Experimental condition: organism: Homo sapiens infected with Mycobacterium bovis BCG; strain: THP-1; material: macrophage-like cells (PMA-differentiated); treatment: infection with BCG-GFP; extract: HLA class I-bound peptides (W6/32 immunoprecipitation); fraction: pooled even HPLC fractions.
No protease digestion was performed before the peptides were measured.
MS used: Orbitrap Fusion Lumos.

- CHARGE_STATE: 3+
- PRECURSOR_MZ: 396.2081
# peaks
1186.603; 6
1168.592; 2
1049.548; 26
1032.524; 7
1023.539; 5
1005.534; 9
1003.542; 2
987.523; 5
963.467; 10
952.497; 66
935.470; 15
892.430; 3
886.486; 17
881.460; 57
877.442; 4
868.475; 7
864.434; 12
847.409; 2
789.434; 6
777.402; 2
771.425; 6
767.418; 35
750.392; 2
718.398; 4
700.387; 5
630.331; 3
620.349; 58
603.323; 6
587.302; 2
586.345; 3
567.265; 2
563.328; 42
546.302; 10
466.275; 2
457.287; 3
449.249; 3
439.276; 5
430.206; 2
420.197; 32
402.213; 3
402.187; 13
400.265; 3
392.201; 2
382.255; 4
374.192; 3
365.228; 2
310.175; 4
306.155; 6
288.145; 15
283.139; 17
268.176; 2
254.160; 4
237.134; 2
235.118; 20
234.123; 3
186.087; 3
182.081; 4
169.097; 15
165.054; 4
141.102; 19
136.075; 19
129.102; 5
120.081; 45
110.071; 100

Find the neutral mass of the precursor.
1185.602 Da, i.e. (m/z − 1.00728) × 3.

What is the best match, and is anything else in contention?
1. HPANFGPRKY | 99%

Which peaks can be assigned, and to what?
m/z 182.081: y1
m/z 310.175: y2
m/z 466.275: y3
m/z 563.328: y4
m/z 620.349: y5
m/z 767.418: y6
m/z 881.460: y7
m/z 952.497: y8
m/z 1049.548: y9
m/z 235.118: b2
m/z 306.155: b3
m/z 420.197: b4
m/z 567.265: b5
m/z 877.442: b8
m/z 1005.534: b9
m/z 449.249: y3-NH3
m/z 546.302: y4-NH3
m/z 603.323: y5-NH3
m/z 750.392: y6-NH3
m/z 864.434: y7-NH3
m/z 935.470: y8-NH3
m/z 1032.524: y9-NH3
m/z 288.145: b3-H2O
m/z 402.187: b4-H2O
m/z 987.523: b9-H2O
m/z 392.201: a4
m/z 1186.603: precursor
m/z 141.102: internal-PA-CO
m/z 169.097: internal-PA
m/z 186.087: internal-AN
m/z 254.160: internal-PR
m/z 283.139: internal-PAN
m/z 382.255: internal-PRK
m/z 430.206: internal-PANF
m/z 439.276: internal-GPRK
m/z 110.071: Imm-H
m/z 120.081: Imm-F
m/z 136.075: Imm-Y

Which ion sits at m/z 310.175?
m/z 310.175 is identified as y2, representing the last 2 residues (KY), charge 1+.

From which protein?
Small ribosomal subunit protein mS25 (MRPS25, P82663, Homo sapiens), residues 125 to 134.

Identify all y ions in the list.
y1, y2, y3, y4, y5, y6, y7, y8 and y9.